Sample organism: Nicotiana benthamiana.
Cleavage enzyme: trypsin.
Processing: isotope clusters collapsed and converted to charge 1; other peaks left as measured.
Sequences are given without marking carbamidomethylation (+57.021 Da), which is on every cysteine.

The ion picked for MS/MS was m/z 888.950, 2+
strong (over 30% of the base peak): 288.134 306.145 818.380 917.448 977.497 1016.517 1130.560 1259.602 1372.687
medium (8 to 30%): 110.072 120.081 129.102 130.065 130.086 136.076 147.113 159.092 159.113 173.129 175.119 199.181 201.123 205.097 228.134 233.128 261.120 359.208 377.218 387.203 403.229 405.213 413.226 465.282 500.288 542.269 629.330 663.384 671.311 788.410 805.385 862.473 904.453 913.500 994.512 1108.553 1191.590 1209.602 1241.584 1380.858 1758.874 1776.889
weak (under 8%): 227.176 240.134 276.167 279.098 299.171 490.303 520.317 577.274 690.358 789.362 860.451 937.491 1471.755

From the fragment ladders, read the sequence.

Precursor neutral mass is 1775.885 Da (m/z 888.950, charge state 2+).

y ladder (C-terminus first), start = water + proton (19.018):
y1 175.119: +156.101 = R
y2 276.167: +101.048 = T
y3 413.226: +137.059 = H
y4 542.269: +129.043 = E
y5 671.311: +129.042 = E
y6 818.380: +147.069 = F
y7 917.448: +99.068 = V
y8 1016.517: +99.069 = V
y9 1130.560: +114.043 = N
y10 1259.602: +129.042 = E
y11 1372.687: +113.085 = L/I
y12 1471.755: +99.068 = V
From: last y ion; to: whole peptide (MH+); difference: 305.14 = a gap of unknown composition

Beginning at a proton (1.007), read the b ions from the N-terminus:
b2 205.097: +204.090 = possibly F + G
b3 306.145: +101.048 = T
b4 405.213: +99.068 = V
b? 860.451: +455.238 = a gap of unknown composition

These singly charged ions give only part of the sequence: [204.090 Da]TVLENVVFEEHTR. Leu and Ile weigh the same, so both are written L.

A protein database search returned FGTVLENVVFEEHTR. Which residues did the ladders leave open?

The gap of 204.090 is FG, calculated 204.090.
Its calculated mass is 1775.884 Da, and the precursor gives 1775.885.

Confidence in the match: 0.99
Fragment ions: 175.119 = y1, 276.167 = y2, 413.226 = y3, 542.269 = y4, 671.311 = y5, 818.380 = y6, 917.448 = y7, 1016.517 = y8, 1130.560 = y9, 1259.602 = y10, 1372.687 = y11, 1471.755 = y12, 205.097 = b2, 306.145 = b3, 405.213 = b4, 860.451 = b8, 1241.584 = y10-H2O, 288.134 = b3-H2O, 387.203 = b4-H2O, 500.288 = b5-H2O, 629.330 = b6-H2O, 377.218 = a4, 1776.889 = prec, 173.129 = int(TV-CO), 201.123 = int(TV), 110.072 = imm(H), 120.081 = imm(F)